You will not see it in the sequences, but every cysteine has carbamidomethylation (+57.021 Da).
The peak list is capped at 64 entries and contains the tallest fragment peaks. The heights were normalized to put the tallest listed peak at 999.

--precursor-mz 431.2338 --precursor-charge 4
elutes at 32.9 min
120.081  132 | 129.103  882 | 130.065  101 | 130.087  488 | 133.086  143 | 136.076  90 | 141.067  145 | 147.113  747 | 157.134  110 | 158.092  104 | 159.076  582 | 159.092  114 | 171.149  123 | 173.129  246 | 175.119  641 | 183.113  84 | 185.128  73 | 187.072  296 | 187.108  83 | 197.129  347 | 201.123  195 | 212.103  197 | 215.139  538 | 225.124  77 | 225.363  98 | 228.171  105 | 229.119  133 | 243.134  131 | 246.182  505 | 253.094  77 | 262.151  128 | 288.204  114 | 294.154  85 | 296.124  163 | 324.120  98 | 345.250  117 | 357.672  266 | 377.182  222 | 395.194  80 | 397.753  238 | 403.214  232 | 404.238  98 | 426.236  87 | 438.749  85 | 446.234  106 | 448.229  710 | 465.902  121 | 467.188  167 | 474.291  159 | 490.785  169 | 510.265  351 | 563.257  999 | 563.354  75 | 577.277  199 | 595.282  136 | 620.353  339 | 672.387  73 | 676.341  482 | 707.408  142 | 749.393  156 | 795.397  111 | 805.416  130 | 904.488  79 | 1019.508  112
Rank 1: ELSIKHDVDPNEVVK
P(correct): 90%
Error: +3.8 ppm; Bonds covered: 5 of 14; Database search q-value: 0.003; Protein match: 30S ribosomal protein S1 (rpsA, A0ABY6I3I2); Protein's organism: Streptomyces peucetius; Neutral mass: 1720.906 Da; Stretches of unproven order: E1-L2, S3-N11
Fragment assignments:
129.103  y1-H2O
147.113  y1
215.139  a2
246.182  y2
130.087  y1-NH3
510.265  b9-H2O++
173.129  y3++
403.214  b7-H2O++
467.188  internal HDVD
474.291  y4
243.134  b2
805.416  b7-H2O
345.250  y3
1019.508  b9-H2O
228.171  y2-H2O
904.488  b8-H2O
225.124  b2-H2O

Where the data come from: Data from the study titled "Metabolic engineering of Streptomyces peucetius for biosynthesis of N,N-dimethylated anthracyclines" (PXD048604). Sample species: Streptomyces peucetius subsp. caesius. Digest: trypsin. Mass spectrometer: Q Exactive HF. Fragmentation method: HCD.